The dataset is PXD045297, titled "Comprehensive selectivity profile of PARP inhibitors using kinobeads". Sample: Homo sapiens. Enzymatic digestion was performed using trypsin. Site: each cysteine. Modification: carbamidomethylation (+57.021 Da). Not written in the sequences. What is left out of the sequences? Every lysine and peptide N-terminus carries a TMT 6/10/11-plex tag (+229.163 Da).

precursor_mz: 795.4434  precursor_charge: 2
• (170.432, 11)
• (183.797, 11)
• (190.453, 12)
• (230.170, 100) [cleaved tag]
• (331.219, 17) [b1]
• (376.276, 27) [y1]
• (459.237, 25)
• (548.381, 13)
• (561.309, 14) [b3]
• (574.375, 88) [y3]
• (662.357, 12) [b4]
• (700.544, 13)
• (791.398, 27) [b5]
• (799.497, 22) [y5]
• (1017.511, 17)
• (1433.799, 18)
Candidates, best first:
#1 TTETEPQPTK [99%]
PTMs: only the fixed ones; Molecular formula: C63[13C]8H118N14[15N]2O24; Calculated mass: 1588.8714 Da; Mass error: +0.5 ppm; Intensity explained: 72%; Cleavages seen: 6 of 9; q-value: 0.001; Source protein: 1-phosphatidylinositol 3-phosphate 5-kinase (PIKFYVE, Q9Y2I7); Species: Homo sapiens; Stretches of unproven order: T2-E3, P6-Q7, P8-T9